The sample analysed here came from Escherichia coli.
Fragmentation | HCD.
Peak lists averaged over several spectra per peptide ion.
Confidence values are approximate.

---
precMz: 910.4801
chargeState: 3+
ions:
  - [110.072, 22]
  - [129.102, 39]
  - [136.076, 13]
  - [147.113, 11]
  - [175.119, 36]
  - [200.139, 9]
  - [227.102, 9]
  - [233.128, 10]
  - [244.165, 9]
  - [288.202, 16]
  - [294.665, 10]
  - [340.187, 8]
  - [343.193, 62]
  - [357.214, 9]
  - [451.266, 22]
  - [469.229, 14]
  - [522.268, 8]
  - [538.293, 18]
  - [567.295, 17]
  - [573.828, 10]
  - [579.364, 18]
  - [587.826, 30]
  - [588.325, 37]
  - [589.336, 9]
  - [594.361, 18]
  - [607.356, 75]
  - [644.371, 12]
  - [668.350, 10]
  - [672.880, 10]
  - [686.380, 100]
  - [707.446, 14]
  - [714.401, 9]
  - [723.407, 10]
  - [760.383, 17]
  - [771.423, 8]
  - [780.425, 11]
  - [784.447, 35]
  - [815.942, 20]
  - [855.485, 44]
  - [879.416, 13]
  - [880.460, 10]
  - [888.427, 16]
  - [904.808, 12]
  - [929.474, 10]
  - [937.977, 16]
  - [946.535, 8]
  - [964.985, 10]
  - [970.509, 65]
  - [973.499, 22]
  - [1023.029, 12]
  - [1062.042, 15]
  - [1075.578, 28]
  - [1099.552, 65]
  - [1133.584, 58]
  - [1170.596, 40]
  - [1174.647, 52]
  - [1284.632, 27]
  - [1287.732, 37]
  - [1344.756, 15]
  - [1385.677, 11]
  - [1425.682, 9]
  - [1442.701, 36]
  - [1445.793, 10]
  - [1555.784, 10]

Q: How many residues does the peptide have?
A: 24 amino acid residues.

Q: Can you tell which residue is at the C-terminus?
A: R, arginine.

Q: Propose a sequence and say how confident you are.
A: LKDLHPELEVIGTNAEDAVPHYLR
Conf.: probable

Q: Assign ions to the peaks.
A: 110.072 [immonium H]; 136.076 [immonium Y]; 175.119 [y1+]; 227.102 [internal PE]; 288.202 [y2+]; 294.665 [y4++]; 340.187 [b3-NH3+]; 343.193 [y5++]; 357.214 [b3+]; 451.266 [y3+]; 469.229 [internal PELE]; 538.293 [b9++]; 579.364 [a5+]; 587.826 [b10++]; 588.325 [y4+]; 589.336 [y4+ isotope]; 607.356 [b5+]; 644.371 [b11++]; 668.350 [y5-NH3+]; 672.880 [b12++]; 714.401 [b13-H2O++]; 723.407 [b13++]; 771.423 [b14-H2O++]; 780.425 [b14++]; 784.447 [y6+]; 815.942 [b15++]; 855.485 [y7+]; 880.460 [b16++]; 904.808 [precursor-NH3+++]; 937.977 [b17++]; 946.535 [b8+]; 964.985 [b18-NH3++]; 970.509 [y8+]; 973.499 [b18++]; 1023.029 [b19++]; 1062.042 [y19++]; 1075.578 [b9+]; 1099.552 [y9+]; 1170.596 [y10+]; 1174.647 [b10+]; 1284.632 [y11+]; 1287.732 [b11+]; 1344.756 [b12+]; 1385.677 [y12+]; 1425.682 [y13-NH3+]; 1442.701 [y13+]; 1445.793 [b13+]; 1555.784 [y14+]

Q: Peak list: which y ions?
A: y1, y2, y3, y4, y5, y6, y7, y8, y9, y10, y11, y12, y13, y14 and y19.

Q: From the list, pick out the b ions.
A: b3, b5, b8, b9, b10, b11, b12, b13, b14, b15, b16, b17, b18 and b19.

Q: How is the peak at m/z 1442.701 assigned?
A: m/z: 1442.701 | Ion: y13+ | Description: the last 13 residues (GTNAEDAVPHYLR), charge 1+